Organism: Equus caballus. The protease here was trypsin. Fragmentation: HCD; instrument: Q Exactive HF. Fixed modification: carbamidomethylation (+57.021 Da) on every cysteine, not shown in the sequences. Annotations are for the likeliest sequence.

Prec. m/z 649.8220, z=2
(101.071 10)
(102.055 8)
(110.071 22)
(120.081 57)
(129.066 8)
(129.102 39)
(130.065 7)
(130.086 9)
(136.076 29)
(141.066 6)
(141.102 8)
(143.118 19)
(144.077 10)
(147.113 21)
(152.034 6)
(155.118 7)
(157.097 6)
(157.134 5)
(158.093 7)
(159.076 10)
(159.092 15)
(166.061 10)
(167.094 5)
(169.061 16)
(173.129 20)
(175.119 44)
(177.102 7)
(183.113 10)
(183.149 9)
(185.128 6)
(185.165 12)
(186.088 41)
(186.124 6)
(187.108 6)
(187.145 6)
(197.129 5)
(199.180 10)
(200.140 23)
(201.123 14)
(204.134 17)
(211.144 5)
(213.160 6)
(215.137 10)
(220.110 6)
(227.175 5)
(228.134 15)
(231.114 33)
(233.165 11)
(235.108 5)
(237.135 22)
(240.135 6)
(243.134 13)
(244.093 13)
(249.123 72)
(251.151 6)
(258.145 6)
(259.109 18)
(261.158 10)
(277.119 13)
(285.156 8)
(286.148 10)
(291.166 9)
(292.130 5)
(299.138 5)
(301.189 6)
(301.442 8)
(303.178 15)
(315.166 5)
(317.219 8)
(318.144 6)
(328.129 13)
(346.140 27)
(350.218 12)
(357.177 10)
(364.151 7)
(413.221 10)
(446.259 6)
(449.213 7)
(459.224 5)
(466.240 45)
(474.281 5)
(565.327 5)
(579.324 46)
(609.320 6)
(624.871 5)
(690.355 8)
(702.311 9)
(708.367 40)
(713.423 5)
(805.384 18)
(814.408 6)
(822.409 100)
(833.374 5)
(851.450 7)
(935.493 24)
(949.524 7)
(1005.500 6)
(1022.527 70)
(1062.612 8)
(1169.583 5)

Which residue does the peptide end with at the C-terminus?
R, that is, arginine.

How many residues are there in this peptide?
10 amino acid residues.

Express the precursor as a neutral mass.
It is 1297.629 Da, since (m/z − 1.00728) × 2 gives that value.

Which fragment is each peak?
[(175.119, "y_1 +R"), (303.178, "y_2 +Q"), (466.240, "y_3 +Y"), (579.324, "y_4 +L"), (708.367, "y_5 +E"), (822.409, "y_6 +N"), (935.493, "y_7 +L"), (1022.527, "y_8 +S"), (1169.583, "y_9 +F"), (277.119, "b_2 +EF"), (364.151, "b_3 +S"), (158.093, "y_1-NH3"), (286.148, "y_2-NH3"), (449.213, "y_3-NH3"), (690.355, "y_5-H2O"), (805.384, "y_6-NH3"), (1005.500, "y_8-NH3"), (259.109, "b_2-H2O"), (346.140, "b_3-H2O"), (459.224, "b_4-H2O"), (702.311, "b_6-H2O"), (102.055, "a_1"), (249.123, "a_2"), (173.129, "internal-SL-CO"), (183.113, "internal-SL-H2O"), (200.140, "internal-LN-CO"), (201.123, "internal-SL"), (215.137, "internal-EL-CO"), (228.134, "internal-LN"), (235.108, "internal-FS"), (243.134, "internal-EL"), (244.093, "internal-NE"), (292.130, "internal-YQ"), (315.166, "internal-SLN"), (357.177, "internal-LNE"), (101.071, "imm(Q)"), (120.081, "imm(F)"), (136.076, "imm(Y)")]

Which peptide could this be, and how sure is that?
EFSLNELYQR (0.99)
Probable second peptide in the scan: GQVLNSDELHELYEGLK [z=3] - y_1 147.113, b_2 186.088, b_3 285.156, y_3 317.219, y_4 446.259, y_5 609.320, y_7 851.450